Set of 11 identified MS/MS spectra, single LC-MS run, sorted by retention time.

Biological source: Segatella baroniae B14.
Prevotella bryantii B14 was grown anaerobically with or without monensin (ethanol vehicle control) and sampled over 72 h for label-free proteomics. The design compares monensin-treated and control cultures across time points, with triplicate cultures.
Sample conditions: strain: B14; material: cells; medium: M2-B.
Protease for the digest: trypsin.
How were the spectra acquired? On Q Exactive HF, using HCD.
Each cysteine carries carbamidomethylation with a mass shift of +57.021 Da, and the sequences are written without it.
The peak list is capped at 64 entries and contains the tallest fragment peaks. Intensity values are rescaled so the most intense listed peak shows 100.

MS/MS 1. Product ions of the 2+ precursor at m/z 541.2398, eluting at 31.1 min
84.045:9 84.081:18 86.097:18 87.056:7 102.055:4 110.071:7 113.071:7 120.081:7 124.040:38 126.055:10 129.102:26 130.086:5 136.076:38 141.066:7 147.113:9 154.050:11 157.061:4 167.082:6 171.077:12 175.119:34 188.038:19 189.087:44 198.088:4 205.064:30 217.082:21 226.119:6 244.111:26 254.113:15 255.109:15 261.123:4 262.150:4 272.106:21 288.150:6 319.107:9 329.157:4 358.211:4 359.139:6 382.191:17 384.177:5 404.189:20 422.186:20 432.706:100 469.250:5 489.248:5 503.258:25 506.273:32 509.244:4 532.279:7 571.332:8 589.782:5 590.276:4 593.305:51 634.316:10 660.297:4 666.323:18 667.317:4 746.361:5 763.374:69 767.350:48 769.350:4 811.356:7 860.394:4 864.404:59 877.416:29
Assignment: GM[Oxidation]NPYVNDR (prob. 99%)
Formula: C44H68N14O16S | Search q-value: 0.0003 | Observed mass: 1080.465 Da
Fragment assignments: {"175.119": "y1", "404.189": "y3", "503.258": "y4", "666.323": "y5", "763.374": "y6", "382.191": "y6²⁺", "877.416": "y7", "205.064": "b2", "319.107": "b3", "860.394": "y7-NH3", "141.066": "b2-CH4SO", "255.109": "b3-CH4SO", "509.244": "prec-CH4SO²⁺", "359.139": "int M[Oxidation]NP", "87.056": "N immonium", "136.076": "Y immonium"}

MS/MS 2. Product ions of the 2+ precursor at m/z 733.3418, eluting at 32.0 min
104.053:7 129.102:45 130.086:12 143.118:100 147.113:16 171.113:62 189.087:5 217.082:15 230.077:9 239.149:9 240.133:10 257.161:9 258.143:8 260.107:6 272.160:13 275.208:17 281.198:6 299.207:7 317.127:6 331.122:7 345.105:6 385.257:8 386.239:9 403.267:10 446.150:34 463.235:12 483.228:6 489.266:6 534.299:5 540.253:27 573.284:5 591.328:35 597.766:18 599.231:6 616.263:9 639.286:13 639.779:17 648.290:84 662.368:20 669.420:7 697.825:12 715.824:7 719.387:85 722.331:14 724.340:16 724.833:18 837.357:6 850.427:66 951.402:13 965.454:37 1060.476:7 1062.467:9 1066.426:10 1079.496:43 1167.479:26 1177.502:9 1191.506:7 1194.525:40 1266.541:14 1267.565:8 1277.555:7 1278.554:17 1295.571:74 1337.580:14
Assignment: AVTDNDMGAGMQKK (prob. 99%)
Formula: C58H100N18O22S2 | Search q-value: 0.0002 | Observed mass: 1464.669 Da
Fragment assignments: {"147.113": "y1", "275.208": "y2", "403.267": "y3", "591.328": "y5", "662.368": "y6", "719.387": "y7", "850.427": "y8", "965.454": "y9", "483.228": "y9²⁺", "1079.496": "y10", "540.253": "y10²⁺", "1194.525": "y11", "597.766": "y11²⁺", "1295.571": "y12", "648.290": "y12²⁺", "697.825": "y13²⁺", "171.113": "b2", "272.160": "b3", "616.263": "b6", "129.102": "y1-H2O", "130.086": "y1-NH3", "385.257": "y3-H2O", "386.239": "y3-NH3", "1062.467": "y10-NH3", "1177.502": "y11-NH3", "1277.555": "y12-H2O", "1278.554": "y12-NH3", "639.286": "y12-H2O²⁺", "639.779": "y12-NH3²⁺", "599.231": "b6-NH3", "143.118": "a2", "724.340": "prec-H2O²⁺", "724.833": "prec-NH3²⁺", "189.087": "int TD-CO", "217.082": "int TD", "230.077": "int DN", "257.161": "int QK", "260.107": "int MQ", "317.127": "int GMQ", "345.105": "int DND", "446.150": "int TDND", "104.053": "M immonium"}

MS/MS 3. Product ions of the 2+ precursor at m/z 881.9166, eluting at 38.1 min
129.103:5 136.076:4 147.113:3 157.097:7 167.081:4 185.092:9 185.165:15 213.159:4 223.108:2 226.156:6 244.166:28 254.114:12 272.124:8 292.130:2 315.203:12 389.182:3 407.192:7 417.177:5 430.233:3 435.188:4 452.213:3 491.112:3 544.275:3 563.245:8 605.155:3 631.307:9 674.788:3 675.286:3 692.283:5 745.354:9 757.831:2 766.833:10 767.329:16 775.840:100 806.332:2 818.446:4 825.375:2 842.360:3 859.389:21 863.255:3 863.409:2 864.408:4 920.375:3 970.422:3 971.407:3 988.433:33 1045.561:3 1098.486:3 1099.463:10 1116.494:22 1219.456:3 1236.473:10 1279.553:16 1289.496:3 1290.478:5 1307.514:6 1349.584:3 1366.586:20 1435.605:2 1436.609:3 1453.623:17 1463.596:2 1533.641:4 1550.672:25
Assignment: LVPSSYQENNSNDAPK (prob. 99%)
Formula: C74H115N21O29 | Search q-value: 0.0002 | Observed mass: 1761.819 Da
Fragment assignments: {"147.113": "y1", "244.166": "y2", "315.203": "y3", "430.233": "y4", "544.275": "y5", "631.307": "y6", "745.354": "y7", "859.389": "y8", "988.433": "y9", "1116.494": "y10", "1279.553": "y11", "1366.586": "y12", "1453.623": "y13", "1550.672": "y14", "775.840": "y14²⁺", "825.375": "y15²⁺", "213.159": "b2", "129.103": "y1-H2O", "226.156": "y2-H2O", "842.360": "y8-NH3", "970.422": "y9-H2O", "971.407": "y9-NH3", "1098.486": "y10-H2O", "1099.463": "y10-NH3", "674.788": "y12-H2O²⁺", "675.286": "y12-NH3²⁺", "1435.605": "y13-H2O", "1533.641": "y14-NH3", "766.833": "y14-H2O²⁺", "767.329": "y14-NH3²⁺", "185.165": "a2", "157.097": "int PS-CO", "167.081": "int PS-H2O", "185.092": "int PS", "254.114": "int PSS-H2O", "272.124": "int PSS", "292.130": "int YQ", "435.188": "int PSSY", "563.245": "int PSSYQ", "136.076": "Y immonium", "1436.609": "y13-H2O 13C"}

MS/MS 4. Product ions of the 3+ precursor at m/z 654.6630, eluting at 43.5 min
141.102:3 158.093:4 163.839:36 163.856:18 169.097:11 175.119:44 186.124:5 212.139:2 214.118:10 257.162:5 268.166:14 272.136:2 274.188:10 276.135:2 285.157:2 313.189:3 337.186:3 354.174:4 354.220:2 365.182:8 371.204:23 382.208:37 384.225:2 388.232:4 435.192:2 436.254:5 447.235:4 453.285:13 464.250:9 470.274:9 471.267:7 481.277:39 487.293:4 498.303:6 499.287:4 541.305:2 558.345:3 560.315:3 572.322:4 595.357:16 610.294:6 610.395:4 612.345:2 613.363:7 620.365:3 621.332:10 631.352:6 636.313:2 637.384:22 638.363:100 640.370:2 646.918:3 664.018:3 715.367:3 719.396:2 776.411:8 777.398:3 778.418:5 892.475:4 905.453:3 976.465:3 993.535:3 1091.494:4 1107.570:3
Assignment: M[Oxidation]KQEPLKDAEGFTPAQR (prob. 90%)
Formula: C84H136N24O28S | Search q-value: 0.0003 | Observed mass: 1960.967 Da
Fragment assignments: {"175.119": "y1", "471.267": "y4", "572.322": "y5", "719.396": "y6", "776.411": "y7", "905.453": "y8", "1091.494": "y10", "715.367": "y13²⁺", "276.135": "b2", "158.093": "y1-NH3", "212.139": "b2-CH4SO", "993.535": "b9-CH4SO"}

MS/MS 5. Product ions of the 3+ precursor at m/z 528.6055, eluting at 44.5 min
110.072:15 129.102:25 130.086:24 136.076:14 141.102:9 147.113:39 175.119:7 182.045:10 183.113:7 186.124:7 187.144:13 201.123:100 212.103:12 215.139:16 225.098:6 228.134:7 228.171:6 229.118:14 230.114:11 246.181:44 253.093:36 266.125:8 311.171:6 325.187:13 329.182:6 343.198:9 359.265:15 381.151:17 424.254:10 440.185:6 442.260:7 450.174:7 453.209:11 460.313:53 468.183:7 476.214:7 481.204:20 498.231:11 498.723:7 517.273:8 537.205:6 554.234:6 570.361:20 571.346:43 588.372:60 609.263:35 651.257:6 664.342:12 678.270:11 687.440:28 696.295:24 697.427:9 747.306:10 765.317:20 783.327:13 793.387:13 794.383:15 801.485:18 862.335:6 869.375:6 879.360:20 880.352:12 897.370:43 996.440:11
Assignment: DLDHQSSNVQTIVK (prob. 99%)
Formula: C66H110N20O25 | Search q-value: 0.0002 | Observed mass: 1582.795 Da
Fragment assignments: {"147.113": "y1", "246.181": "y2", "359.265": "y3", "460.313": "y4", "588.372": "y5", "687.440": "y6", "801.485": "y7", "229.118": "b2", "481.204": "b4", "609.263": "b5", "696.295": "b6", "783.327": "b7", "897.370": "b8", "996.440": "b9", "498.723": "b9²⁺", "129.102": "y1-H2O", "130.086": "y1-NH3", "228.171": "y2-H2O", "570.361": "y5-H2O", "571.346": "y5-NH3", "765.317": "b7-H2O", "879.360": "b8-H2O", "880.352": "b8-NH3", "440.185": "b8-H2O²⁺", "554.234": "b10-NH3²⁺", "201.123": "a2", "453.209": "a4", "869.375": "a8", "187.144": "int TI-CO", "212.103": "int QT-H2O", "215.139": "int TI", "225.098": "int DH-CO", "228.134": "int VQ", "230.114": "int QT", "253.093": "int DH", "266.125": "int HQ", "311.171": "int VQT-H2O", "325.187": "int QTI-H2O", "329.182": "int VQT", "343.198": "int QTI", "381.151": "int DHQ", "468.183": "int DHQS", "110.072": "H immonium"}

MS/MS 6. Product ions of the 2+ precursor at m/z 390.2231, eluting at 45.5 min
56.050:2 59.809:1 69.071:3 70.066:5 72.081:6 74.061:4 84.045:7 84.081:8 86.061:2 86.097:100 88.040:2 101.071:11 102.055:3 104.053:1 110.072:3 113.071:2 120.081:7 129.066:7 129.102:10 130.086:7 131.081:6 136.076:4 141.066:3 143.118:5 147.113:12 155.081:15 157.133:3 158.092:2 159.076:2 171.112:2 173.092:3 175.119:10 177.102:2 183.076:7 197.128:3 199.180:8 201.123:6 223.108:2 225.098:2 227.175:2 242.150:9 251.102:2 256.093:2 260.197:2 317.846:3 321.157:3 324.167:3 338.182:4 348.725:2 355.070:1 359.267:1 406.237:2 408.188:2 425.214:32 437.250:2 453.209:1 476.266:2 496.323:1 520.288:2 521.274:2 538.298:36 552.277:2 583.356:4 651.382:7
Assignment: GAILSYR (prob. 99%)
Formula: C35H58N10O10 | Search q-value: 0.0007 | Observed mass: 778.432 Da
Fragment assignments: {"175.119": "y1", "338.182": "y2", "425.214": "y3", "538.298": "y4", "651.382": "y5", "129.066": "b2", "242.150": "b3", "158.092": "y1-NH3", "321.157": "y2-NH3", "408.188": "y3-NH3", "520.288": "y4-H2O", "521.274": "y4-NH3", "101.071": "a2", "199.180": "int IL-CO", "201.123": "int LS", "223.108": "int SY-CO", "227.175": "int IL", "251.102": "int SY", "86.097": "L/I immonium", "136.076": "Y immonium"}

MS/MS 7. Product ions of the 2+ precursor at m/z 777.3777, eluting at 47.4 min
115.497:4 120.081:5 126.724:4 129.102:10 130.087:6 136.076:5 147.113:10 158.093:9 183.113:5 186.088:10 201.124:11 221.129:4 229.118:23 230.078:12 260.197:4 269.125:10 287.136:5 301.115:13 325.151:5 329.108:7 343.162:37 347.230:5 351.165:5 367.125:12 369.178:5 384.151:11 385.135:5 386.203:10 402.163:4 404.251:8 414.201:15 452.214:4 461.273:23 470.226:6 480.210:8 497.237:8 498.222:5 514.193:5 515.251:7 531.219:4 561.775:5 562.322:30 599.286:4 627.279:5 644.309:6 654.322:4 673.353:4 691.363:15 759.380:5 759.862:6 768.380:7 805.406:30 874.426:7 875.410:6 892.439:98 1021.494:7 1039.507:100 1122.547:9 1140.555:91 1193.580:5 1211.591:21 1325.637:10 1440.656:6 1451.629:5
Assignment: LDNATFSNETGGSIK (prob. 99%)
Formula: C65H104N18O26 | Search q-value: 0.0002 | Observed mass: 1552.741 Da
Fragment assignments: {"147.113": "y1", "260.197": "y2", "347.230": "y3", "404.251": "y4", "461.273": "y5", "562.322": "y6", "691.363": "y7", "805.406": "y8", "892.439": "y9", "1039.507": "y10", "1140.555": "y11", "1211.591": "y12", "1325.637": "y13", "1440.656": "y14", "229.118": "b2", "343.162": "b3", "414.201": "b4", "515.251": "b5", "129.102": "y1-H2O", "130.087": "y1-NH3", "673.353": "y7-H2O", "874.426": "y9-H2O", "875.410": "y9-NH3", "1021.494": "y10-H2O", "1122.547": "y11-H2O", "561.775": "y11-H2O²⁺", "1193.580": "y12-H2O", "654.322": "y13-H2O²⁺", "325.151": "b3-H2O", "497.237": "b5-H2O", "498.222": "b5-NH3", "644.309": "b6-H2O", "201.124": "a2", "386.203": "a4", "158.093": "int NA-CO", "186.088": "int NA", "230.078": "int DN", "269.125": "int NAT-H2O", "287.136": "int NAT", "301.115": "int DNA", "402.163": "int DNAT", "120.081": "F immonium"}

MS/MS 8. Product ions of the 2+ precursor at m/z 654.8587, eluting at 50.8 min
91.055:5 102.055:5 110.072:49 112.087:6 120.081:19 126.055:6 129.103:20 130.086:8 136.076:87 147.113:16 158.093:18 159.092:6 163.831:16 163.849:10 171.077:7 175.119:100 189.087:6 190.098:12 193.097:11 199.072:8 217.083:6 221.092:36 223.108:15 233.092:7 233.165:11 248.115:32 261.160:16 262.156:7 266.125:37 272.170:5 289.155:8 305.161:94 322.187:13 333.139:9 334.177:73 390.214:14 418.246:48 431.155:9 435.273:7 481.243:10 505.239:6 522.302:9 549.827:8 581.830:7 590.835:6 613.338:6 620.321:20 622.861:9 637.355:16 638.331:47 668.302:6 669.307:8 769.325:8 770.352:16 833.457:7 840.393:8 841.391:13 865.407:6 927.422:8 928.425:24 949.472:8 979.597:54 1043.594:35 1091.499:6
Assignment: GAHPILM[Oxidation]SLTPR (prob. 90%)
Formula: C57H97N17O16S | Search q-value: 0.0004 | Observed mass: 1307.703 Da
Fragment assignments: {"175.119": "y1", "272.170": "y2", "833.457": "y7", "1043.594": "y9", "522.302": "y9²⁺", "590.835": "y10²⁺", "266.125": "b3", "158.093": "y1-NH3", "979.597": "y9-CH4SO", "581.830": "y10-H2O²⁺", "248.115": "b3-H2O", "622.861": "prec-CH4SO²⁺", "110.072": "H immonium", "112.087": "R-NH3 immonium"}

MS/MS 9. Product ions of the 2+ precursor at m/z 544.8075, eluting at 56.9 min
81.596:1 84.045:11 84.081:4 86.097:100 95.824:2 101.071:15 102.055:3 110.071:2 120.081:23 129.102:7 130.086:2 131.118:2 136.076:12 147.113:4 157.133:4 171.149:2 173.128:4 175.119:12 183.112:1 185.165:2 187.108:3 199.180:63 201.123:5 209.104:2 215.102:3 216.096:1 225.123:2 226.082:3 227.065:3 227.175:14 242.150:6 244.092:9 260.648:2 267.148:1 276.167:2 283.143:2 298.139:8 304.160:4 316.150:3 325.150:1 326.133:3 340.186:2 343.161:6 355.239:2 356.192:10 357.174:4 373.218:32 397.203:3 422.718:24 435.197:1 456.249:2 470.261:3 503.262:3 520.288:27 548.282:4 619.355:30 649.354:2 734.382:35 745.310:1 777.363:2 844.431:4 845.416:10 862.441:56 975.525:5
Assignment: IIQDVFPTR (prob. 99%)
Formula: C50H81N13O14 | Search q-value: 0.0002 | Observed mass: 1087.600 Da
Fragment assignments: {"175.119": "y1", "276.167": "y2", "373.218": "y3", "520.288": "y4", "260.648": "y4²⁺", "619.355": "y5", "734.382": "y6", "862.441": "y7", "975.525": "y8", "227.175": "b2", "470.261": "b4", "356.192": "y3-NH3", "503.262": "y4-NH3", "844.431": "y7-H2O", "845.416": "y7-NH3", "422.718": "y7-H2O²⁺", "199.180": "a2", "187.108": "int DV-CO", "215.102": "int DV", "216.096": "int QD-CO", "242.150": "int IQ", "244.092": "int QD", "343.161": "int QDV", "357.174": "int IQD", "84.045": "Q-NH3 immonium", "86.097": "L/I immonium", "101.071": "Q immonium", "120.081": "F immonium"}

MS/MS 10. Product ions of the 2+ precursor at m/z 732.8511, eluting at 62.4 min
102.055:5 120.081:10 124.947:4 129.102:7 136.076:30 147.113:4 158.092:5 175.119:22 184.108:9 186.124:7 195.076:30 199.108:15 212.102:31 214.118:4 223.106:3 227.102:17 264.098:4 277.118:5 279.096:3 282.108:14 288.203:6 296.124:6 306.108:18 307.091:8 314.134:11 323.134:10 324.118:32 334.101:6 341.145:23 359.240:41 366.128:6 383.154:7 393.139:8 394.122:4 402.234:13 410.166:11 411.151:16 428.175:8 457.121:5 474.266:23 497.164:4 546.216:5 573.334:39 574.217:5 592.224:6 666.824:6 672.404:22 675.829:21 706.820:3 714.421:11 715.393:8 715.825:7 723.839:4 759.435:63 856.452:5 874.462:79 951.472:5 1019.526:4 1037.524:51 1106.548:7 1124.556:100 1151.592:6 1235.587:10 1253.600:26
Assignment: NPESYDSVVDALR (prob. 99%)
Formula: C62H97N17O24 | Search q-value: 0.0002 | Observed mass: 1463.688 Da
Fragment assignments: {"175.119": "y1", "288.203": "y2", "359.240": "y3", "474.266": "y4", "573.334": "y5", "672.404": "y6", "759.435": "y7", "874.462": "y8", "1037.524": "y9", "1124.556": "y10", "1253.600": "y11", "675.829": "y12²⁺", "212.102": "b2", "341.145": "b3", "428.175": "b4", "158.092": "y1-NH3", "856.452": "y8-H2O", "1106.548": "y10-H2O", "1235.587": "y11-H2O", "666.824": "y12-H2O²⁺", "195.076": "b2-NH3", "323.134": "b3-H2O", "324.118": "b3-NH3", "410.166": "b4-H2O", "411.151": "b4-NH3", "574.217": "b5-NH3", "184.108": "a2", "723.839": "prec-H2O²⁺", "199.108": "int PE-CO", "227.102": "int PE", "279.096": "int YD", "296.124": "int PES-H2O", "314.134": "int PES", "366.128": "int SYD", "592.224": "int PESYD", "102.055": "E immonium", "136.076": "Y immonium"}

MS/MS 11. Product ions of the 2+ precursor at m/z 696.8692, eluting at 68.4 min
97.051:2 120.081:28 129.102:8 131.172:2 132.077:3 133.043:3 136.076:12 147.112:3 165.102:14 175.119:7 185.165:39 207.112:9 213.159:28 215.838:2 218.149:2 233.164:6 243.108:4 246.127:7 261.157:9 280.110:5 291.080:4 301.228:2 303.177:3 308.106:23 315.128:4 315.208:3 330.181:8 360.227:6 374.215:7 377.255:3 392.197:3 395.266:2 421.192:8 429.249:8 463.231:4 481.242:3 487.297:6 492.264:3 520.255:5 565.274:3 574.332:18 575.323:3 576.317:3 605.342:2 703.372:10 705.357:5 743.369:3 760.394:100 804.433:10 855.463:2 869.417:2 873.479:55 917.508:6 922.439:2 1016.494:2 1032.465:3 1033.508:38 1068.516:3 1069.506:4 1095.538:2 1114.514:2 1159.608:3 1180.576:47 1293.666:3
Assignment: VIFCIGESLAQR (prob. 99%)
Formula: C61H101N17O18S | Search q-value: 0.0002 | Observed mass: 1391.724 Da
Fragment assignments: {"175.119": "y1", "303.177": "y2", "374.215": "y3", "487.297": "y4", "574.332": "y5", "703.372": "y6", "760.394": "y7", "873.479": "y8", "1033.508": "y9", "1180.576": "y10", "1293.666": "y11", "213.159": "b2", "360.227": "b3", "520.255": "b4", "743.369": "y7-NH3", "855.463": "y8-H2O", "1016.494": "y9-NH3", "185.165": "a2", "492.264": "a4", "280.110": "int FC-CO", "308.106": "int FC", "421.192": "int IFC", "120.081": "F immonium", "133.043": "C(cam) immonium"}
Probable second peptide in the scan: AYNQLVELAMNK, 2+, precursor 697.36. Ions: y1 147.112, y2 261.157, y3 392.197, y4 463.231, y5 576.317, y6 705.357, y7 804.433, y8 917.508, y10 1159.608